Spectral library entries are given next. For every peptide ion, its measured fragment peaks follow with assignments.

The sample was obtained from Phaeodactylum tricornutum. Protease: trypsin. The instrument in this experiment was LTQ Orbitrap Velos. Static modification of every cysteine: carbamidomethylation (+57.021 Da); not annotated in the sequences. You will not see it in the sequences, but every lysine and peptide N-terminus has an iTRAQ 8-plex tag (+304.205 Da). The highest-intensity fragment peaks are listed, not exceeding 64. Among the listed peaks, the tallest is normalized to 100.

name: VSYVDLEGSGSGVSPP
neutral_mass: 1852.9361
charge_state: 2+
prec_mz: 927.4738
peak_mz: [102.055, 110.071, 129.102, 136.076, 139.086, 141.094, 143.100, 145.109, 147.109, 148.060, 149.116, 157.097, 157.133, 158.081, 159.105, 161.110, 162.094, 175.119, 185.092, 201.184, 203.184, 205.189, 212.102, 213.123, 219.194, 221.193, 223.074, 223.201, 227.103, 261.142, 300.152, 305.211, 323.137, 325.107, 362.229, 365.550, 370.137, 376.281, 379.280, 388.249, 404.277, 409.157, 418.292, 419.252, 451.317, 473.301, 491.310, 543.309, 547.308, 583.277, 636.359, 654.373, 753.442, 868.466, 887.495, 888.493, 905.503, 959.557, 981.556, 1005.569, 1110.586, 1159.557, 1549.769, 1550.756]
I: [4, 10, 4, 11, 3, 9, 10, 14, 10, 4, 5, 21, 4, 7, 5, 10, 36, 17, 16, 23, 12, 7, 5, 100, 20, 9, 9, 4, 4, 3, 5, 15, 4, 3, 8, 3, 6, 6, 3, 3, 39, 39, 6, 5, 15, 4, 11, 4, 6, 3, 5, 12, 8, 32, 5, 5, 6, 3, 8, 4, 8, 3, 5, 6]
ann: ["E immonium", null, null, "Y immonium", null, null, null, null, null, null, null, null, null, null, null, null, null, null, null, null, null, null, null, "y2", null, null, null, null, null, null, "y3", "intact tag", null, null, null, null, null, "a1", null, null, "b1", null, null, null, null, "b2-H2O", "b2", null, null, null, "b3-H2O", "b3", "b4", "b5", null, null, null, null, "b6", null, "b7", null, null, null]
ID confidence: 99%

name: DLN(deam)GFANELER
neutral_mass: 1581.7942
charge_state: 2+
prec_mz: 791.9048
peak_mz: [102.055, 110.071, 112.087, 129.102, 136.076, 139.087, 141.094, 143.101, 145.103, 147.109, 149.116, 157.097, 158.092, 159.104, 161.110, 162.095, 163.111, 165.118, 175.119, 201.184, 203.184, 205.190, 215.140, 219.194, 221.194, 223.200, 233.133, 236.091, 244.091, 259.092, 264.086, 269.123, 282.124, 288.203, 304.162, 304.230, 305.210, 321.108, 345.102, 353.160, 417.245, 418.290, 420.236, 424.282, 451.315, 452.280, 500.290, 571.352, 590.173, 599.347, 608.183, 621.426, 648.344, 669.384, 670.385, 705.368, 731.364, 852.447, 935.456, 1037.519, 1050.498, 1163.570, 1166.565, 1278.589]
I: [15, 38, 12, 14, 37, 15, 28, 19, 26, 19, 16, 22, 20, 21, 33, 17, 17, 9, 98, 100, 46, 28, 8, 61, 26, 18, 10, 26, 10, 10, 27, 9, 24, 18, 9, 8, 38, 12, 15, 10, 16, 18, 72, 10, 52, 42, 13, 12, 8, 37, 23, 8, 21, 10, 25, 15, 9, 8, 79, 11, 13, 34, 9, 32]
ann: ["E immonium", null, "R-NH3 immonium", null, null, null, null, null, null, null, null, null, "y1-NH3", null, null, null, null, null, "y1", null, null, null, null, null, null, null, null, null, null, null, null, null, null, null, "y2", null, "intact tag", null, null, null, "y3", null, "b1", null, null, null, null, null, null, null, null, null, "b3", null, null, "b4", "y6", "b5", "y8", "b7", "y9", "y10", "b8", null]
ID confidence: 99%

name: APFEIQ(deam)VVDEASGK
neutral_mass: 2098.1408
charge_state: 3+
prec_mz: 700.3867
peak_mz: [102.055, 139.086, 141.101, 143.101, 145.108, 147.109, 149.116, 161.110, 171.149, 175.119, 201.123, 201.184, 203.183, 205.190, 213.086, 215.102, 219.194, 221.194, 223.201, 229.117, 237.152, 243.134, 245.077, 305.210, 314.171, 316.114, 344.144, 374.172, 375.209, 376.247, 431.751, 451.315, 487.256, 496.272, 508.337, 538.347, 545.806, 567.377, 595.369, 616.297, 620.367, 637.416, 666.405, 678.395, 708.452, 715.366, 739.317, 748.403, 749.410, 777.437, 795.449, 838.387, 862.495, 892.470, 897.006, 910.475, 990.537, 991.536, 1009.542, 1050.467, 1090.608, 1108.608, 1189.671, 1304.691]
I: [19, 4, 6, 5, 9, 5, 6, 5, 5, 5, 5, 16, 5, 6, 6, 9, 28, 8, 9, 4, 5, 14, 20, 18, 6, 7, 9, 12, 23, 79, 35, 32, 5, 44, 62, 10, 13, 5, 83, 14, 14, 6, 44, 7, 6, 5, 4, 7, 99, 5, 17, 10, 36, 8, 6, 47, 6, 100, 21, 10, 37, 5, 8, 6]
ann: ["E immonium", null, null, null, null, null, null, null, null, null, "int(Q(deam)V-CO)", null, null, null, null, "int(VD)", null, null, null, "int(Q(deam)V)", null, "int(EI)", "int(DE)", "intact tag", "int(VVD)", "int(DEA)", "int(VDE)", "int(PFE)", null, "b1", null, "y1", "int(PFEI)", "y7-H2O^2", "y2", null, "y8-H2O^2", null, "y3", "int(PFEIQ(deam))", "b3", null, "y4", null, null, "int(PFEIQ(deam)V)", null, null, "b4", "y5-H2O", "y5", null, "b5", "y6-H2O", null, "y6", null, "b6", "y7", null, "b7", "y8", "b8", "b9"]
ID confidence: 99%